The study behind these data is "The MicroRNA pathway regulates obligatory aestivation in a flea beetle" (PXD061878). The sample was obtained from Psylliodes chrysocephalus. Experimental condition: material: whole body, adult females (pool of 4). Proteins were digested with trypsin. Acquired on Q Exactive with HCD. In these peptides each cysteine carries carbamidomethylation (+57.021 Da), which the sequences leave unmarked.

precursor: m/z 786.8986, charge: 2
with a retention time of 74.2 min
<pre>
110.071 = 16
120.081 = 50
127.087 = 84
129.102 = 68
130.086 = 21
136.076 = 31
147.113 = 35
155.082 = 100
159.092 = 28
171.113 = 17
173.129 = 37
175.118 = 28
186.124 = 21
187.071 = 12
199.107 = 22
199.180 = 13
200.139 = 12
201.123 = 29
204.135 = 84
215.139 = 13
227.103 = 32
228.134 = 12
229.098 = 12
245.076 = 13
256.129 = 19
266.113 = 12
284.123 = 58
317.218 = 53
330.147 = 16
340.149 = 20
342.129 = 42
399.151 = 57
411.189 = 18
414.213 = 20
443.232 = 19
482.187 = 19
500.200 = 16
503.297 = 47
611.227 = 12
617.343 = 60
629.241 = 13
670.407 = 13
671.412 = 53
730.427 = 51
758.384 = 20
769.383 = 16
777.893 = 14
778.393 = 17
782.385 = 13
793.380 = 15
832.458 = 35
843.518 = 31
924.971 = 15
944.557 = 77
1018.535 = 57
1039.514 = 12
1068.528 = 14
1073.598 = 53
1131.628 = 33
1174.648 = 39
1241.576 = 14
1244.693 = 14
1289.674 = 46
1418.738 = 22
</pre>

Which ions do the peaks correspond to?
147.11 y1+, 204.14 y2+, 317.22 y3+, 503.30 y4+, 617.34 y5+, 730.43 y6+, 843.52 y7+, 944.56 y8+, 1073.60 y9+, 1174.65 y10+, 1289.67 y11+, 758.38 y13++, 155.08 b2+, 284.12 b3+, 399.15 b4+, 500.20 b5+, 629.24 b6+, 129.10 y1-H2O+, 130.09 y1-NH3+, 186.12 y2-H2O+, 266.11 b3-H2O+, 482.19 b5-H2O+, 611.23 b6-H2O+, 127.09 a2+, 256.13 a3+, 777.89 parent-H2O++, 778.39 parent-NH3++, 171.11 internal LG, 199.11 internal PE-CO, 200.14 internal LN-CO, 215.14 internal TL, 227.10 internal PE, 228.13 internal LN, 245.08 internal ED, 342.13 internal PED, 414.21 internal LNW, 159.09 imm W

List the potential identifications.
GPEDTETLLNWLGK 99%

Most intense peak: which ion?
Ion: b2+. m/z: 155.082. Corresponds to the first 2 residues (GP), charge 1+.